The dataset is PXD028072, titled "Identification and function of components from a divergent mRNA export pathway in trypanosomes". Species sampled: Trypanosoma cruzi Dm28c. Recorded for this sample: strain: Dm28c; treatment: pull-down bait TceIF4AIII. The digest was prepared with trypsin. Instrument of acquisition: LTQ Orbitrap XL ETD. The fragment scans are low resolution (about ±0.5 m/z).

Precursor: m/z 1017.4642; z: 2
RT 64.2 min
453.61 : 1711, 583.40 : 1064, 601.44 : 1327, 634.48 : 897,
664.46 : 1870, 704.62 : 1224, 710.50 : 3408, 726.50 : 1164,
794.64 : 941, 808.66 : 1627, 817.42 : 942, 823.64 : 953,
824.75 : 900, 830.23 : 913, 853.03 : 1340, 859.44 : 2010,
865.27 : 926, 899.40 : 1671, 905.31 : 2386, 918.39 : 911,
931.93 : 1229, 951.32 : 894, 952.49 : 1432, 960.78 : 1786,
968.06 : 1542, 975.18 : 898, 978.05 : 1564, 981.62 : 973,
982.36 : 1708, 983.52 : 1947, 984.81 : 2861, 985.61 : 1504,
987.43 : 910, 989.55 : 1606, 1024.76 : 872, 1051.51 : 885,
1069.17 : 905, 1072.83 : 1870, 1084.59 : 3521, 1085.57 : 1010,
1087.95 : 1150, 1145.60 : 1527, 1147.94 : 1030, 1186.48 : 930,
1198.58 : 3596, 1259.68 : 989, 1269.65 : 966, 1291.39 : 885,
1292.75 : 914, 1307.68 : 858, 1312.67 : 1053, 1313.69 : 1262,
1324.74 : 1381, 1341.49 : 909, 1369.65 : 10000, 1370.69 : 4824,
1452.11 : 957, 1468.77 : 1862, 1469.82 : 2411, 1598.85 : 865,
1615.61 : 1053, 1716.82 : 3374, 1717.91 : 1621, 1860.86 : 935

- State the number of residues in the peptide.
  17 amino acid residues.

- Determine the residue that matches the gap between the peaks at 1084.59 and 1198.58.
  Gap 113.99: asparagine (N), residue mass 114.04.

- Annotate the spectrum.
  * 1369.65 = y11
* 1370.69 = y11 13C
* 1198.58 = y9
* 1084.59 = y8
* 710.50 = y5
* 1716.82 = y14
* 983.52 = y7
* 1468.77 = y12
* 808.66 = y13++
* 1717.91 = y14 13C
* 1324.74 = b12
* 1312.67 = y10
* 1085.57 = y8 13C
* 1051.51 = b10
* 1307.68 = b12-NH3

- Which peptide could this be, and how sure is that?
  M[Oxidation]AVTFVGNNTC[Carbamidomethyl]IQEMFR 0.99

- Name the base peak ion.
  m/z 1369.65 is y11: the last 11 residues (GNNTCIQEMFR), charge 1+.

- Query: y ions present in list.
  y5, y7, y8, y9, y10, y11, y12, y13 and y14.